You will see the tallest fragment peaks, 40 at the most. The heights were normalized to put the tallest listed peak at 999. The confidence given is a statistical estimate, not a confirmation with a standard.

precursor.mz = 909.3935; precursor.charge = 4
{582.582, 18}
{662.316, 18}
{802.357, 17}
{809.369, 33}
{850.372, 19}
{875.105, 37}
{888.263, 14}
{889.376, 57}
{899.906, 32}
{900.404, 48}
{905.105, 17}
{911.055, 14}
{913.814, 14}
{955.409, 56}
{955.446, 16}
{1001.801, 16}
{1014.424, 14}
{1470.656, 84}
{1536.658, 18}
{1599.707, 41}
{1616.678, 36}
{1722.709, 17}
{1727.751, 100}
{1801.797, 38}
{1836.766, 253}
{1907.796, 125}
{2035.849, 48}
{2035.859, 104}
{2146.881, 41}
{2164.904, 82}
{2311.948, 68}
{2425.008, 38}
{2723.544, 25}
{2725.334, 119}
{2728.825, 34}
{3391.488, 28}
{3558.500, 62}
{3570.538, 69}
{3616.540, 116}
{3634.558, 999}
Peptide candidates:
1. FLDEHPGGEEVLM[Oxidation]EQAGGDATESFEDVGHSSDAR	90%
Matched intensity: 70%
Neutral mass: 3633.545 Da
Fragment annotation: 3634.558: prec, 1836.766: y18, 1907.796: y19, 2035.859: y20, 1727.751: b15, 1470.656: b13, 2164.904: y21, 2311.948: y22, 900.404: b16^2 M+1, 2146.881: y21-H2O, 1599.707: b14, 2425.008: y23, 899.906: b16^2, 1536.658: y14, 662.316: b12^2, 1722.709: y16, 1014.424: b19^2

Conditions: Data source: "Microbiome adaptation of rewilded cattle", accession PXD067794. Organism of origin: Bos taurus. Experimental condition: material: feces; setting: rewilded free-ranging herd, forest and coastal foraging; extract: microbial cell protein, in-gel tryptic digest. Protease: trypsin. Acquisition instrument: timsTOF Pro.